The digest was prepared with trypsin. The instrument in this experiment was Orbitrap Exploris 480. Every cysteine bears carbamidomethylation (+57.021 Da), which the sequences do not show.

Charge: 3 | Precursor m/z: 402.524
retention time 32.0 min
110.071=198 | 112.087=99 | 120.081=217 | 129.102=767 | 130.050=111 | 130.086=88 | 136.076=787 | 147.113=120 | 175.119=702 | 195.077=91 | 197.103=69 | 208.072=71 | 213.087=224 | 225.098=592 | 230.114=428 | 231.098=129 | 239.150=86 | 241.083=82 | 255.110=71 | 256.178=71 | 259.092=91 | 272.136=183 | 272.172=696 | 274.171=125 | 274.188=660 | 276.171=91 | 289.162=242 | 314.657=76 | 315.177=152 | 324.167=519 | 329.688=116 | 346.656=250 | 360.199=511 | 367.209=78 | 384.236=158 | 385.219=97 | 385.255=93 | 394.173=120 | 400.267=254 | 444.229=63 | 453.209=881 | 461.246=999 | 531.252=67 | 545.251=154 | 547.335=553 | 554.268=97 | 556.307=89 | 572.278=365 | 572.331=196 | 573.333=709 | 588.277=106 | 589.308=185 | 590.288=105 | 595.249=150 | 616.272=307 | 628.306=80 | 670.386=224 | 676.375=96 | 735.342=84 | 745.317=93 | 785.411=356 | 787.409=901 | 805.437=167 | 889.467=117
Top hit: SHVEYETANR
Conf.: almost certain, 99%
Close rivals: none in contention
Modifications: none
Monoisotopic mass: 1204.5473 Da
Explained intensity: 41%
Bonds covered: 8 of 9
Observed mass: 1204.550 Da
Matched peaks: imm(H) = 110.071 | imm(R-NH3) = 112.087 | imm(Y) = 136.076 | y1 = 175.119 | a2 = 197.103 | b2 = 225.098 | y2-NH3 = 272.136 | y2 = 289.162 | b3 = 324.167 | y3 = 360.199 | b4 = 453.209 | y4 = 461.246 | y5-H2O = 572.278 | a5 = 588.277 | y5 = 590.288 | b5 = 616.272 | y6-H2O = 735.342 | b6 = 745.317